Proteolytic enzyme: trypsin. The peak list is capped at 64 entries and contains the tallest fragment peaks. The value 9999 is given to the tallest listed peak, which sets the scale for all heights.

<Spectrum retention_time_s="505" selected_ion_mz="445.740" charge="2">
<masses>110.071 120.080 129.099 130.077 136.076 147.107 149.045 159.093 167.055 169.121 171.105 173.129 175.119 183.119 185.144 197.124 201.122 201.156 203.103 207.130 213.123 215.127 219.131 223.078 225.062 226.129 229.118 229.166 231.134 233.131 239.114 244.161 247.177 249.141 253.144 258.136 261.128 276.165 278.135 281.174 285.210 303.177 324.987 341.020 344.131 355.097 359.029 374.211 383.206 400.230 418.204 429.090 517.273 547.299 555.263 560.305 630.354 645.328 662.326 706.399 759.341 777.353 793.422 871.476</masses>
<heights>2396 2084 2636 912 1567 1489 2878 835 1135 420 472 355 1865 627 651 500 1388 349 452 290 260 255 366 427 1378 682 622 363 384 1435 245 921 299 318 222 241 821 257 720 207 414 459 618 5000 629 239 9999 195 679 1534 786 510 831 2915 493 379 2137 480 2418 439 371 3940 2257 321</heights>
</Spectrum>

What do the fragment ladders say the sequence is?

With m/z 445.740 and charge 2+, the precursor has a neutral mass of 889.465 Da.

Beginning at water plus a proton (19.018), read the y ions from the C-terminus:
y1 175.119: +156.101 = R
y3 418.204: +243.085 = a gap, perhaps D + Q, or E + N, or G + W
y4 517.273: +99.069 = V
y5 630.354: +113.081 = L/I
y6 793.422: +163.068 = Y
From: last y ion; to: whole peptide (MH+); difference: 97.05 = P

b ions in order from the N-terminus, measured from a proton (1.007):
b2 261.128: +260.121 = a gap, perhaps L/I + M(+15.99), or P + Y
b3 374.211: +113.083 = L/I

Combined: PYLV<gap 243.085>R. These steps give only the mass of each gap. Read L as L or I.

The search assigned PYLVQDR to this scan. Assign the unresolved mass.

QD weighs 243.086, for the gap of 243.085.
Whole peptide: calculated 889.466 Da, measured 889.465.

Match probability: 95%
Marked peaks:
793.422 → y6
630.354 → y5
175.119 → y1
136.076 → Imm-Y
233.131 → a2
517.273 → y4
261.128 → b2
418.204 → y3
374.211 → b3